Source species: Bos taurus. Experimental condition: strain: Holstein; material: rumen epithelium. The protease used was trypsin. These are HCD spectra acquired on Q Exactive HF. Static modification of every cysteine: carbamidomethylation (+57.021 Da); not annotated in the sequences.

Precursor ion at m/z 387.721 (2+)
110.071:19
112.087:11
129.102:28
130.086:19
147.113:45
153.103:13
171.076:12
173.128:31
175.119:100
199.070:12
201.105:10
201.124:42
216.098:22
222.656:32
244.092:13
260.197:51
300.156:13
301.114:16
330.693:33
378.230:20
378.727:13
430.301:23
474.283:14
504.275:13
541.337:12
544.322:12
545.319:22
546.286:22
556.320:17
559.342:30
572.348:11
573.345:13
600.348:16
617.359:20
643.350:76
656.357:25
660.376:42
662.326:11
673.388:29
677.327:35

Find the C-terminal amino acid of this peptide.
K, lysine.

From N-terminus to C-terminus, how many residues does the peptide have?
7 amino acid residues.

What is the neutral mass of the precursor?
It comes to 773.427 Da, via (m/z − 1.00728) × 2.

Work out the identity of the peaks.
  147.113 y1 +K
  260.197 y2 +L
  430.301 y4 +GI
  559.342 y5 +E
  673.388 y6 +N
  216.098 b2 +TN
  129.102 y1-H2O
  130.086 y1-NH3
  541.337 y5-H2O
  656.357 y6-NH3
  199.070 b2-NH3
  300.156 internal EGI
  301.114 internal NEG

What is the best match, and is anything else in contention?
TNEGILK, 0.99

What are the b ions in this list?
b2.

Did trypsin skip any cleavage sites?
No missed cleavages.

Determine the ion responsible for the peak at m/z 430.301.
The peak at m/z 430.301 is y4: the last 4 residues (GILK), charge 1+.